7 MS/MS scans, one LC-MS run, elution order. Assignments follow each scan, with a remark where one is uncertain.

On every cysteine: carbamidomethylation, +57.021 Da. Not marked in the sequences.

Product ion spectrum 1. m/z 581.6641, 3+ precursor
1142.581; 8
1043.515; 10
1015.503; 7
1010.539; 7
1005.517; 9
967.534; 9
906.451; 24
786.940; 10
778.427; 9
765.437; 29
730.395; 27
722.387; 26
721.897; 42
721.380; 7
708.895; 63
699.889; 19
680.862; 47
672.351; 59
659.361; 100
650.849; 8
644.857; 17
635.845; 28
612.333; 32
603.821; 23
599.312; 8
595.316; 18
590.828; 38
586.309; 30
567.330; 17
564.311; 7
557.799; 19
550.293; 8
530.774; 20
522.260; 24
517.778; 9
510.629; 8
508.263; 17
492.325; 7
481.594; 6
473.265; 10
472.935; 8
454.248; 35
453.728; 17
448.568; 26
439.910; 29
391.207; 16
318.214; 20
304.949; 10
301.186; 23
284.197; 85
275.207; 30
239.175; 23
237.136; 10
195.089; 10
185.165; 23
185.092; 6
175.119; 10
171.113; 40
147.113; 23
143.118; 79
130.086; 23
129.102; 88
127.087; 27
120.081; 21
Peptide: none found

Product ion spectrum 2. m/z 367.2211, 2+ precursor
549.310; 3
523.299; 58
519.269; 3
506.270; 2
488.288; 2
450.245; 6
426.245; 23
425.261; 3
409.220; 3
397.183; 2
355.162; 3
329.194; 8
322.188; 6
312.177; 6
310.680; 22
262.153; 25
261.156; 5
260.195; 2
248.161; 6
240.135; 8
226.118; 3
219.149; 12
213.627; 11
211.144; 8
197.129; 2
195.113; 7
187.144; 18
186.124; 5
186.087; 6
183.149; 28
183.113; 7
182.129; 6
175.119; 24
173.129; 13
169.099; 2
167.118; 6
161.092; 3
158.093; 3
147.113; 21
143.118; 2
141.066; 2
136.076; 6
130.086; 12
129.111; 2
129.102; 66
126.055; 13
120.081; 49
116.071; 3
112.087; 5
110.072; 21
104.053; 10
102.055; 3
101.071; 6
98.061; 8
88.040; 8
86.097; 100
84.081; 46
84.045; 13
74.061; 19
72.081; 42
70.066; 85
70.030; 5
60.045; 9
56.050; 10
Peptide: IPPPPGR
Posterior probability: 75%
Runners-up: anything else (25%)
Identified fragments:
86.097: Imm-L/I
70.066: Imm-P
523.299: y5
183.149: a2
262.153: y5(2+)
175.119: y1
426.245: y4
310.680: y6(2+)
213.627: y4(2+)
211.144: b2
329.194: y3
195.113: PP internal
167.118: PP-CO internal
112.087: Imm-R-NH3
409.220: y4-NH3
158.093: y1-NH3
506.270: y5-NH3

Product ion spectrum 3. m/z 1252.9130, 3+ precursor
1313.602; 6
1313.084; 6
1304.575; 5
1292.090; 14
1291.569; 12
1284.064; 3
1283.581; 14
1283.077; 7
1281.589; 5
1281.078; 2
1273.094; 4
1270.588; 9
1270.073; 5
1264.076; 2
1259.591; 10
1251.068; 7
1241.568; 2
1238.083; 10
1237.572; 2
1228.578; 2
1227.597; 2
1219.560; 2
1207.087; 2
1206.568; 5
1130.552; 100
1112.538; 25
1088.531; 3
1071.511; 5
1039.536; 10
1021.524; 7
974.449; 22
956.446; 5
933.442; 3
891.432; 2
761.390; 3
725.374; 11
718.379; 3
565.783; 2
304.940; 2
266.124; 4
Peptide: unidentified

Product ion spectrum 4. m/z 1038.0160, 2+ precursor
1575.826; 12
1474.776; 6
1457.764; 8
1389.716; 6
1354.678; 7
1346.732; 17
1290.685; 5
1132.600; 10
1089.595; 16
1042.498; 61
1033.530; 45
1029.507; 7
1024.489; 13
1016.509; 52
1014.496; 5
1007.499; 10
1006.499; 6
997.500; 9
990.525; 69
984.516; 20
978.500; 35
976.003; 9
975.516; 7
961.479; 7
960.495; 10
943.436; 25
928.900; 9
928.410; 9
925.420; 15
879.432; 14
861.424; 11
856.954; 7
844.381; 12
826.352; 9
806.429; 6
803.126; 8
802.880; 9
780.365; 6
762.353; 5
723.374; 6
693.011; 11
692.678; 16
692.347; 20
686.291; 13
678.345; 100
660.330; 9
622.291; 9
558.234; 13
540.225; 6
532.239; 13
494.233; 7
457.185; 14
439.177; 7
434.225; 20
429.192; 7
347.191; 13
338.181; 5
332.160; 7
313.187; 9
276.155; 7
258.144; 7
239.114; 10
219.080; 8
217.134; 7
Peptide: no confident match

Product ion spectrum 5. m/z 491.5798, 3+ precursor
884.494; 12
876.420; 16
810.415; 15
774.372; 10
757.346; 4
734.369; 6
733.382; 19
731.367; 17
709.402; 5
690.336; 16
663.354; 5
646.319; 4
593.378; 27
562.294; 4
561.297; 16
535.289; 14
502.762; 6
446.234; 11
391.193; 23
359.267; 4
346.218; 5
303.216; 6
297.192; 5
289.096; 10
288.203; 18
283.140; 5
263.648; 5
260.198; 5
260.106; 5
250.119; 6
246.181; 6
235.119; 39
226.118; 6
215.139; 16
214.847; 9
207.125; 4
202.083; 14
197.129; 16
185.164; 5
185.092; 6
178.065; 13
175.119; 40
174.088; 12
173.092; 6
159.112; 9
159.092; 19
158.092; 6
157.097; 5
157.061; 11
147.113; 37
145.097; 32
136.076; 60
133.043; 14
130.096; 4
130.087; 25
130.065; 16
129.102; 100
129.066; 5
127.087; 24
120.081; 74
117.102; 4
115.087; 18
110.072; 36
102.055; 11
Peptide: NSVCQSGFPHLVK
Posterior probability: 80%
Runners-up: anything else (20%)
Identified fragments:
129.102: y1-H2O
120.081: Imm-F
147.113: y1
110.072: Imm-H
593.378: y5
130.087: y1-NH3
202.083: b2
133.043: Imm-C(cam)
884.494: y8
174.088: a2
246.181: y2
283.140: b3-H2O
297.192: y5(2+)
359.267: y3

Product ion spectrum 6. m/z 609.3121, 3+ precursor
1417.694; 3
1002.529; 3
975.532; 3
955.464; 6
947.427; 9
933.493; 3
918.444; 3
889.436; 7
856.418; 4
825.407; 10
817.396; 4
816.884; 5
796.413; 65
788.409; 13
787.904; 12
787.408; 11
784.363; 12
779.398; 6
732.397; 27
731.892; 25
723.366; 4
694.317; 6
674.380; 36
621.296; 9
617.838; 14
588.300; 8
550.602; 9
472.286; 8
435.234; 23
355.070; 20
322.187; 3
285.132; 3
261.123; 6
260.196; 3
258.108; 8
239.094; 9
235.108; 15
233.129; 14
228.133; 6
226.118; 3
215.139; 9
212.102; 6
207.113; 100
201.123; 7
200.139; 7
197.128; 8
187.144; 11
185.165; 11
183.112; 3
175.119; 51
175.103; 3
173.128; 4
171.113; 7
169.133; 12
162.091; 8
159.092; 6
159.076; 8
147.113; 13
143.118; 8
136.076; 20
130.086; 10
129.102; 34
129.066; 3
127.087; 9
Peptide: SFEDINQYREQIKR
Posterior probability: 90%
Organism: Dreissena polymorpha
Identified fragments:
207.113: a2
796.413: y12(2+)
175.119: y1
674.380: y10(2+)
732.397: y11(2+) 13C
731.892: y11(2+)
136.076: Imm-Y
235.108: b2
617.838: y9(2+)
788.409: y12-NH3(2+) 13C
787.904: y12-NH3(2+)
787.408: y12-H2O(2+)
258.108: EQ internal
200.139: y3-NH3(2+)
228.133: IN internal
817.396: b13-H2O(2+)
975.532: y7-NH3

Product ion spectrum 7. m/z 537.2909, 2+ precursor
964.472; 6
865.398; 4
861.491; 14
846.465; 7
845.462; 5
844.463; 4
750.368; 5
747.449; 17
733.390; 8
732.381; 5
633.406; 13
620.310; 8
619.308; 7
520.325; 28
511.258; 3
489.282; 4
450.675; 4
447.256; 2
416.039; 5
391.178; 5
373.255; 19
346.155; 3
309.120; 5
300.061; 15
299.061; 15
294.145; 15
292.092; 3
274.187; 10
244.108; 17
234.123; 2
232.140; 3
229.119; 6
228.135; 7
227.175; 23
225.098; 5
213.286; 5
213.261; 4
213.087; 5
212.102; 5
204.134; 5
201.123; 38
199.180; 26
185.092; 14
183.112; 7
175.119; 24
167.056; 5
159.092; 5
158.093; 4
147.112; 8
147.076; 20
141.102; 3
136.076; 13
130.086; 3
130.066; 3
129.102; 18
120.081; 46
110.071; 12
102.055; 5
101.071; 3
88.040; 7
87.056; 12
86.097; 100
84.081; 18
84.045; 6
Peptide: YYVQFVVR
Posterior probability: 80%
Runners-up: anything else (20%)
Identified fragments:
120.081: Imm-F
520.325: y4
175.119: y1
373.255: y3
747.449: y6
136.076: Imm-Y
274.187: y2
84.045: Imm-Q-NH3
309.120: b2-H2O
158.093: y1-NH3
101.071: Imm-Q

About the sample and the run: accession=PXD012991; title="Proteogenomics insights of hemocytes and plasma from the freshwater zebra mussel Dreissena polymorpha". Organism: Dreissena polymorpha. Proteolytic enzyme: trypsin. The mass spectrometer used for acquisition was Q Exactive.